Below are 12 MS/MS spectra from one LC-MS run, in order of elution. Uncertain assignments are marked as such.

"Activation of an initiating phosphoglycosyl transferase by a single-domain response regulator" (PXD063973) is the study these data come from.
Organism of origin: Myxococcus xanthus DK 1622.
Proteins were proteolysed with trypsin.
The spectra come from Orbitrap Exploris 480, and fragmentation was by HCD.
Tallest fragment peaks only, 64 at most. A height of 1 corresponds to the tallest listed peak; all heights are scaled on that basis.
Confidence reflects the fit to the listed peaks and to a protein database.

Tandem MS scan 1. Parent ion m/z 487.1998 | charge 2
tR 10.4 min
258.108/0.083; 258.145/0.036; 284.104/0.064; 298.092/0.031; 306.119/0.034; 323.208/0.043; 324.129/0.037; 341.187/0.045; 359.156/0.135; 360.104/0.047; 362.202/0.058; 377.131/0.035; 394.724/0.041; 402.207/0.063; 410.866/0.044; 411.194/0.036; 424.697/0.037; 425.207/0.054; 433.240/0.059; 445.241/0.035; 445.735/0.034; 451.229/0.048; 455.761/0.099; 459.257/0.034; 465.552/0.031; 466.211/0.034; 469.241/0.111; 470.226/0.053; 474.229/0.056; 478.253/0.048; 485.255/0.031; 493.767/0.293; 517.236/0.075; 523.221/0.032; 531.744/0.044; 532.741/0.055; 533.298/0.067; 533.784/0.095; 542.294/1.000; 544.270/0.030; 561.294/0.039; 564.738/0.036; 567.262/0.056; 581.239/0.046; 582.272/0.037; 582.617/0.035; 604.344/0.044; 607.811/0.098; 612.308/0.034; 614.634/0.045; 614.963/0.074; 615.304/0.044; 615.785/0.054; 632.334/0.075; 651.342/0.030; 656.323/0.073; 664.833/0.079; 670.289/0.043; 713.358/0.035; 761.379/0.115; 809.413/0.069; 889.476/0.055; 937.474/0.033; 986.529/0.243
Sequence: SSEFGM(ox)GDK
P(correct): 0.90
Taxon: Myxococcus xanthus
Identified fragments:
523.22 y5+
670.29 y6+
Apparently also in the isolation window: MNMPPKEAQASQK, charge 3, m/z 487.24; its peaks: y3+ 362.20, b3+ 377.13, y4+ 433.24, y6+ 632.33, y7+ 761.38, y8+ 889.48, y9+ 986.53

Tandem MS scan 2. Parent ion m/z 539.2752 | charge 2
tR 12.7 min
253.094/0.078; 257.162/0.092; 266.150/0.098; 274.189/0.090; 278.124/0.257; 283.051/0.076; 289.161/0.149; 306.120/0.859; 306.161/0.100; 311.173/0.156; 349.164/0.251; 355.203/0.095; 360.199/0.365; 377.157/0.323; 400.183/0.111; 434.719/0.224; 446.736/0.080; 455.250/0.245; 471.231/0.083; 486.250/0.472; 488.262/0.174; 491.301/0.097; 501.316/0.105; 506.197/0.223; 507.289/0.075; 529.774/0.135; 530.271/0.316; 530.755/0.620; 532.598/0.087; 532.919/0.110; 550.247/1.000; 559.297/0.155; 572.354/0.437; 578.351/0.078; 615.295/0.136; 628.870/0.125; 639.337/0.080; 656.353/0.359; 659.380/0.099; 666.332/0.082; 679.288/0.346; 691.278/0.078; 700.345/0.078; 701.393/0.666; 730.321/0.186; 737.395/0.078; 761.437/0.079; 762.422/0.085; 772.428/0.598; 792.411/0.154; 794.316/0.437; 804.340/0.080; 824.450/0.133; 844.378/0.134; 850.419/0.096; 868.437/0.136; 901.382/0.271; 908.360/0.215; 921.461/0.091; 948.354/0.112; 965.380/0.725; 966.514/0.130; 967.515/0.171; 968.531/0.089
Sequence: (pyro)-QGHAEANIVR
P(correct): 0.99
Taxon: Myxococcus xanthus
Identified fragments:
257.16 y2-NH3+
274.19 y2+
278.12 a3+
306.12 b3+
349.16 a4+
377.16 b4+
446.74 y8-NH3++
455.25 y8++
501.32 y4+
506.20 b5+
530.27 parent-H2O++
530.76 parent-NH3++
572.35 y5+
691.28 b7+
701.39 y6+
772.43 y7+
966.51 y9+
Apparently also in the isolation window: LGNDEPM(ox)MR, charge 2, m/z 539.74; its peaks: y2+ 306.16, b4+ 400.18, y4+ 550.25, y5+ 679.29, y6+ 794.32, y7+ 908.36, y8+ 965.38

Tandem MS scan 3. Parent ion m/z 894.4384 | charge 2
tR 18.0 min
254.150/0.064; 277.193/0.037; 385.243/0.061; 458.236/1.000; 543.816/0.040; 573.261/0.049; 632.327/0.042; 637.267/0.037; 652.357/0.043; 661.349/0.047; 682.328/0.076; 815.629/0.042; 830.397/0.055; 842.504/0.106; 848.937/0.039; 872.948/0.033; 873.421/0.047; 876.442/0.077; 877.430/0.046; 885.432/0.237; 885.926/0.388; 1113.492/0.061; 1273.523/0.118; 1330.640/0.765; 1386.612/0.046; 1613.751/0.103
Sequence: ASLLLC(cam)GNTREDGPER
P(correct): 0.90
Taxon: Myxococcus xanthus
Identified fragments:
254.15 b3-H2O+
385.24 b4+
458.24 y4+
573.26 y5+
637.27 y11-NH3++
885.43 parent-H2O++
885.93 parent-NH3++
1113.49 y10-NH3+
1273.52 y11-NH3+
1330.64 b12+
1386.61 y12-NH3+
1613.75 b15+

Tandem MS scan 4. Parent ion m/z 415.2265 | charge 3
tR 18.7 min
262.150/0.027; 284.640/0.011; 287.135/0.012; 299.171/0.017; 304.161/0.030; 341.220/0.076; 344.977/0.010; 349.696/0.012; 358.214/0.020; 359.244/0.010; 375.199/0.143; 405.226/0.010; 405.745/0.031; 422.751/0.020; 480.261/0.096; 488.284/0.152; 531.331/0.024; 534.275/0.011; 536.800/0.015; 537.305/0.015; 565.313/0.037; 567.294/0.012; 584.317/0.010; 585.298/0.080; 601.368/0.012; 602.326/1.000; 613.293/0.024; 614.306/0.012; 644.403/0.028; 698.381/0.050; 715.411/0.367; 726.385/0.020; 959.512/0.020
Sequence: GGGIDEALLRDK
P(correct): 0.45
Competing matches: GGGLDEALLRDK - 0.45
The I/L forms fit the peaks equally well.
Identified fragments (top candidate):
422.75 y7++
480.26 y8++
531.33 y4+
536.80 y9++
537.31 y9++ 13C
565.31 y10++
644.40 y5+
959.51 y8+
Apparently also in the isolation window: ILNLAER, charge 2, m/z 414.75; its peaks: y2+ 304.16, b3+ 341.22, y3+ 375.20, y4+ 488.28, y5+ 602.33, y6+ 715.41

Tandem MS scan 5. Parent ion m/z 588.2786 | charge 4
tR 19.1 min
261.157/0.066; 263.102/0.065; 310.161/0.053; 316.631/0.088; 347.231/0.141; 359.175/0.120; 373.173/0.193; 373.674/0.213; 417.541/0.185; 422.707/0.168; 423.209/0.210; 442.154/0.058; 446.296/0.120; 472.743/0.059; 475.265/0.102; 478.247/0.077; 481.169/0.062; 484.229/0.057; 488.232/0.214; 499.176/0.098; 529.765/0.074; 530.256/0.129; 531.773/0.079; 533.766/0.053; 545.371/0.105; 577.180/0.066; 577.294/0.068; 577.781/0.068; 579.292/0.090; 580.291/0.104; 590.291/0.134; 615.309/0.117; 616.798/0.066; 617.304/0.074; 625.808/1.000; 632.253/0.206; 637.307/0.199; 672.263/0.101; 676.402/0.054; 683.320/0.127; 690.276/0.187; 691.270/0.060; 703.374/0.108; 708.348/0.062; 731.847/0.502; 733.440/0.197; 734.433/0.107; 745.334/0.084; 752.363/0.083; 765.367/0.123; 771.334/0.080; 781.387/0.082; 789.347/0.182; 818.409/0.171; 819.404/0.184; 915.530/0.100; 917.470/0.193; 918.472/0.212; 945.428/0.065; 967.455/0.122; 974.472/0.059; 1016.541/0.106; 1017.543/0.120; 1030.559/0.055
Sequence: TEAC(cam)DLVVPDPSVSQHHATMR
P(correct): 0.99
Taxon: Myxococcus xanthus
Identified fragments:
417.54 y11+++
478.25 y4+
484.23 y8++
488.23 y13+++
533.77 y9++
615.31 y5+
616.80 y11-H2O++
617.30 y11-H2O++ 13C
625.81 y11++
672.26 b6-H2O+
683.32 y12++
690.28 b6+
731.85 y13++
752.36 y6+
771.33 b7-H2O+
781.39 y14++
789.35 b7+
967.46 y8+

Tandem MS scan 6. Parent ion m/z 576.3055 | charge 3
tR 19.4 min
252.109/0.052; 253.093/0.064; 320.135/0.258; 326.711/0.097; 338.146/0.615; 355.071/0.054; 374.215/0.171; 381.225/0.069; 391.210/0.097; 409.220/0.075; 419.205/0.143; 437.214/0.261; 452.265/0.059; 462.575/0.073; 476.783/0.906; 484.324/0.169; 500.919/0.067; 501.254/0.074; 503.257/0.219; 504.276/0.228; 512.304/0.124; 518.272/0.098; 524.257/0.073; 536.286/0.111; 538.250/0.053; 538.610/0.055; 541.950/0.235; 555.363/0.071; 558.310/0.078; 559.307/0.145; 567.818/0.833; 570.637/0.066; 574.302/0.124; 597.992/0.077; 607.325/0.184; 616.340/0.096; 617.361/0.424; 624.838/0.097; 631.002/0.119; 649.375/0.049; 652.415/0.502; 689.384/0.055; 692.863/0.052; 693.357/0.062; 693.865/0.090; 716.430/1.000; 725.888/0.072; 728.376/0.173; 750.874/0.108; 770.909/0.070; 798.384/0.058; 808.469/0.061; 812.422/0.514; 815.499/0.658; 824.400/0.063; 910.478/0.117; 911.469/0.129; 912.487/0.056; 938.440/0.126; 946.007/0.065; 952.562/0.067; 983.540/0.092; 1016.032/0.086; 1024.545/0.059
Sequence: LLDHMVDNHPAPIVR
P(correct): 0.99
Taxon: Myxococcus xanthus
Identified fragments:
326.71 y6++
452.27 y8++
462.58 y12+++
484.32 y4+
500.92 y13+++
501.25 y13+++ 13C
538.25 b9++
538.61 y14+++
555.36 y5+
559.31 y10++
570.64 parent-NH3+++
624.84 y11++
652.42 y6+
693.36 y12++
750.87 y13++
824.40 b7+
938.44 b8+

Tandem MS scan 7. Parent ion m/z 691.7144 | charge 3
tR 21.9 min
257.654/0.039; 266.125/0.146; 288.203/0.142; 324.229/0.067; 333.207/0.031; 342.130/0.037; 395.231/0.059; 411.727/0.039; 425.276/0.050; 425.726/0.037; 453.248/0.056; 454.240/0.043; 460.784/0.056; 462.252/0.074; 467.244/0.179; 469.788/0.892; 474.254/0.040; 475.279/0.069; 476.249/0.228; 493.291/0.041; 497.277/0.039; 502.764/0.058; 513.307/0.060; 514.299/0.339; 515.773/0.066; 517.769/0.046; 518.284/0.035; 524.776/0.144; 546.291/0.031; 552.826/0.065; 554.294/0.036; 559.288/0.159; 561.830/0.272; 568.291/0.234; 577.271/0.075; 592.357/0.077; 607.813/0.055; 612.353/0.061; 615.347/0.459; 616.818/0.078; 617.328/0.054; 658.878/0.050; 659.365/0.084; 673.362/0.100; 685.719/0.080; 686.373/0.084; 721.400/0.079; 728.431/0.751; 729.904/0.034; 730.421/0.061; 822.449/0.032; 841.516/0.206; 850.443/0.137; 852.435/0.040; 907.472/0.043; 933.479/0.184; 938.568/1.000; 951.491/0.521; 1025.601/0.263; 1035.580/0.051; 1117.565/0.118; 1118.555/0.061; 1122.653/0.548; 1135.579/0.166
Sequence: HQKVVEETPSPILTPELR
P(correct): 0.99
Taxon: Myxococcus xanthus
Identified fragments:
257.65 y4++
266.13 b2+
288.20 y2+
324.23 PIL internal
395.23 PSPI internal
425.28 PILT internal
425.73 b7++
460.78 y8-H2O++
467.24 b8-H2O++
469.79 y8++
475.28 b4-H2O+
476.25 b8++
493.29 b4+
497.28 y4-NH3+
513.31 y9++
514.30 y4+
515.77 b9-H2O++
524.78 b9++
552.83 y10-H2O++
559.29 b10-H2O++
561.83 y10++
568.29 b10++
592.36 b5+
607.81 b11-H2O++
612.35 y11++
615.35 y5+
616.82 b11++
673.36 b12++
685.72 parent-H2O+++
721.40 b6+
728.43 y6+
729.90 b13++
822.45 a7+
841.52 y7+
850.44 b7+
933.48 b8-H2O+
938.57 y8+
951.49 b8+
1025.60 y9+
1117.57 b10-H2O+
1118.56 b10-NH3+
1122.65 y10+
1135.58 b10+

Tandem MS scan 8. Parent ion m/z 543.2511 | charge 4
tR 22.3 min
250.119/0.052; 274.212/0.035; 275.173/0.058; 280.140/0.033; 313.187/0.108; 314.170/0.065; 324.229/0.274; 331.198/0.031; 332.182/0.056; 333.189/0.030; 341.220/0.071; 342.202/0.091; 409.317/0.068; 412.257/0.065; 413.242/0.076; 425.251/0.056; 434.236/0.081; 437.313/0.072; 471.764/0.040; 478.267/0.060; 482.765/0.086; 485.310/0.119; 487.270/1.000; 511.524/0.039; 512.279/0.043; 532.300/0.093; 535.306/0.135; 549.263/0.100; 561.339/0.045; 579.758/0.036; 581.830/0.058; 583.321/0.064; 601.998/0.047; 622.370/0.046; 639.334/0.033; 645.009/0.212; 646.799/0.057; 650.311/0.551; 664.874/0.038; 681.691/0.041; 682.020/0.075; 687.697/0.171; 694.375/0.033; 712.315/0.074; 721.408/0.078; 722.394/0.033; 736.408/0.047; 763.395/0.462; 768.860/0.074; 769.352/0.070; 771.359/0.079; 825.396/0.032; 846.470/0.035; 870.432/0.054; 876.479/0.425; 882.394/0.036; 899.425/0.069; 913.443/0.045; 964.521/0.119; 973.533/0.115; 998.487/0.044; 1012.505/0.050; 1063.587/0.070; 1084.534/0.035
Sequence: NYDGALLMTSHDREFMNR
P(correct): 0.60
Identified fragments:
250.12 a2+
646.80 y10++
712.32 y11++
768.86 y12++
825.40 y13++
Apparently also in the isolation window: LPLITDTSAR, charge 2, m/z 543.81; its peaks: b3+ 324.23, y3+ 333.19, y4+ 434.24, b4+ 437.31, y5+ 549.26, y6+ 650.31, y7+ 763.40, y8+ 876.48, y9+ 973.53

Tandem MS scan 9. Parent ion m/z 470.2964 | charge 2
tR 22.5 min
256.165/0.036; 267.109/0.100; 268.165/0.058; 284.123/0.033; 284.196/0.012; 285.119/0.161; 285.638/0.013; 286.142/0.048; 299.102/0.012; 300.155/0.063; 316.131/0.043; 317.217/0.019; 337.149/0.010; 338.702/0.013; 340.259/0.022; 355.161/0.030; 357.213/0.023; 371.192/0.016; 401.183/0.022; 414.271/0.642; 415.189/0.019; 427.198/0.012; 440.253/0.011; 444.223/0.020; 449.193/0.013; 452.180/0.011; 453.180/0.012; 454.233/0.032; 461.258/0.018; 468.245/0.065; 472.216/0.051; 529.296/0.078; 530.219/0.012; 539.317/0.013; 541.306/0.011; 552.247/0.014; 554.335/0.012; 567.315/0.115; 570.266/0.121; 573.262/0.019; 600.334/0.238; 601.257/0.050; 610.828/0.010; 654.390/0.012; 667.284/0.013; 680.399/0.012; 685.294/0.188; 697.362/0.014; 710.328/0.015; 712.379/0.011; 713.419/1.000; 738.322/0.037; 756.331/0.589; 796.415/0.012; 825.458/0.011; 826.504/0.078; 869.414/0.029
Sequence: LILADPAVK
P(correct): 0.99
Taxon: Myxococcus xanthus
Identified fragments:
268.17 PAV internal
284.12 ADP internal
300.16 LAD internal
317.22 y3+
340.26 b3+
355.16 ADPA internal
357.21 y7++
414.27 y4+
529.30 y5+
600.33 y6+
713.42 y7+
826.50 y8+

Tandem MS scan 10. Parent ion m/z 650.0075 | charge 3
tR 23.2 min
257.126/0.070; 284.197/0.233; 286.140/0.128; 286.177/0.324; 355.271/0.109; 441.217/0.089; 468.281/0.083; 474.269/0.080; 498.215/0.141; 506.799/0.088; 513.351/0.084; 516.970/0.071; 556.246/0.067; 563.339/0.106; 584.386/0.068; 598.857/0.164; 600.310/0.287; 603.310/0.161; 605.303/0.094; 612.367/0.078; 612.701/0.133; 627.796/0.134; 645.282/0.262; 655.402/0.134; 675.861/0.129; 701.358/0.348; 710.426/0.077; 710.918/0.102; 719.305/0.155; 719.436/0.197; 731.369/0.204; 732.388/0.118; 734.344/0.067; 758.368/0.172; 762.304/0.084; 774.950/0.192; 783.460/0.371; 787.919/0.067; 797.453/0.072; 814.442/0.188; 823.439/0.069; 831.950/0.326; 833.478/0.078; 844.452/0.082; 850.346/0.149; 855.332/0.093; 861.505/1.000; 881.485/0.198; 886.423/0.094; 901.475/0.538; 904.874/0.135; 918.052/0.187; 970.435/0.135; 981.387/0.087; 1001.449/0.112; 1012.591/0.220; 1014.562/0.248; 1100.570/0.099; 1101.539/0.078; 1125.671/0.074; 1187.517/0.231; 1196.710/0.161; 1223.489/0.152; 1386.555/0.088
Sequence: GEVAQLHIQQLQEEAVR
P(correct): 0.90
Taxon: Myxococcus xanthus
Identified fragments:
286.14 b3+
474.27 y4+
603.31 y5+
675.86 y11++
731.37 y6+
787.92 y13-NH3++
823.44 y14-NH3++
831.95 y14++
844.45 y7+
881.49 y15++
1100.57 y9+
Apparently also in the isolation window: AAVDAHYGGQMMYDYMK, charge 3, m/z 650.94; its peaks: y3+ 441.22, y4+ 556.25, y5+ 719.31, y6+ 850.35, b10+ 970.44, y7+ 981.39, y10+ 1223.49, y11+ 1386.56

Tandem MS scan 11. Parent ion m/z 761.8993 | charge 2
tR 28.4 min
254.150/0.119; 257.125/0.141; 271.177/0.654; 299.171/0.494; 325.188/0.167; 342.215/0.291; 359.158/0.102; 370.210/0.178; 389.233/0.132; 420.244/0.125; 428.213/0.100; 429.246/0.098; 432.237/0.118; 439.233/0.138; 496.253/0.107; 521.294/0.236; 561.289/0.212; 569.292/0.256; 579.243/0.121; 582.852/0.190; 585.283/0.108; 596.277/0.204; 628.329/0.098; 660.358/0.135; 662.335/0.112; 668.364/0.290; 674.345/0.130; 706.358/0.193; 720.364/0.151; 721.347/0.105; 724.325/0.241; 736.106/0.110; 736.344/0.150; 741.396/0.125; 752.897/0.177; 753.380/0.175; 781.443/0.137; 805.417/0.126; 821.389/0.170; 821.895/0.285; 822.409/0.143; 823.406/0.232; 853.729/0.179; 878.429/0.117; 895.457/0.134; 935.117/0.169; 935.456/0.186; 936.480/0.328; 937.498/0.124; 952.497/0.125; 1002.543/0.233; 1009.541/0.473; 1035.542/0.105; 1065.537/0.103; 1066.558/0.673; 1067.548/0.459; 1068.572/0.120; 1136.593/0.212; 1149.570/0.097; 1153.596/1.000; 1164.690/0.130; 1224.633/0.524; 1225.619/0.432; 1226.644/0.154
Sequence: AGGLASGPMLFTATTK
P(correct): 0.99
Taxon: Myxococcus xanthus
Identified fragments:
271.18 a4+
299.17 b4+
342.22 a5+
370.21 b5+
420.24 y4+
439.23 b6-H2O+
496.25 b7-H2O+
521.29 y5+
660.36 y13-H2O++
668.36 y6+
752.90 parent-H2O++
753.38 parent-NH3++
781.44 y7+
895.46 y8-NH3+
1009.54 y9+
1066.56 y10+
1153.60 y11+
1224.63 y12+

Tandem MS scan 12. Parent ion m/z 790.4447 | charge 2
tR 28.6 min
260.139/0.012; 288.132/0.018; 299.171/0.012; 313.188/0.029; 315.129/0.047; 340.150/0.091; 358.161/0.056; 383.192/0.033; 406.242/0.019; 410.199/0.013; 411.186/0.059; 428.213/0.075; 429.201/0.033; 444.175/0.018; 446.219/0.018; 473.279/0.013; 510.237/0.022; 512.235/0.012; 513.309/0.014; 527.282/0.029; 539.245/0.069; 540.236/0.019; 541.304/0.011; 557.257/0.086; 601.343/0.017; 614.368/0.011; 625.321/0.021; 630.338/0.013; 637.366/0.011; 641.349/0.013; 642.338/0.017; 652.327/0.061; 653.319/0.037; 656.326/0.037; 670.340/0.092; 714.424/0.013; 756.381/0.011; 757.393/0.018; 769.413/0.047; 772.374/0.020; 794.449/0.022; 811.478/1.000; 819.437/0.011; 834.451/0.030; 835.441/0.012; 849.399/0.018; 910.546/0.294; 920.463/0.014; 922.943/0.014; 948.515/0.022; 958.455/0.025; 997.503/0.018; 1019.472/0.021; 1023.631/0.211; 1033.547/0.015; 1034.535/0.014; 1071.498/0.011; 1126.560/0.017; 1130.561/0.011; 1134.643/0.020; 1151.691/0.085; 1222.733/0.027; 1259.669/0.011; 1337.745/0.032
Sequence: ELDAQLVPLQQAVR
P(correct): 0.99
Taxon: Myxococcus xanthus
Identified fragments:
299.17 QAV internal
313.19 AQL internal
315.13 DAQ internal
340.15 b3-H2O+
358.16 b3+
406.24 y7++
411.19 b4-H2O+
428.21 LDAQ internal
429.20 b4+
473.28 y4+
539.25 b5-H2O+
540.24 b5-NH3+
557.26 b5+
601.34 y5+
637.37 PLQQAV internal
652.33 b6-H2O+
653.32 b6-NH3+
670.34 b6+
714.42 y6+
769.41 b7+
794.45 y7-NH3+
811.48 y7+
910.55 y8+
1023.63 y9+
1151.69 y10+
1222.73 y11+
1337.75 y12+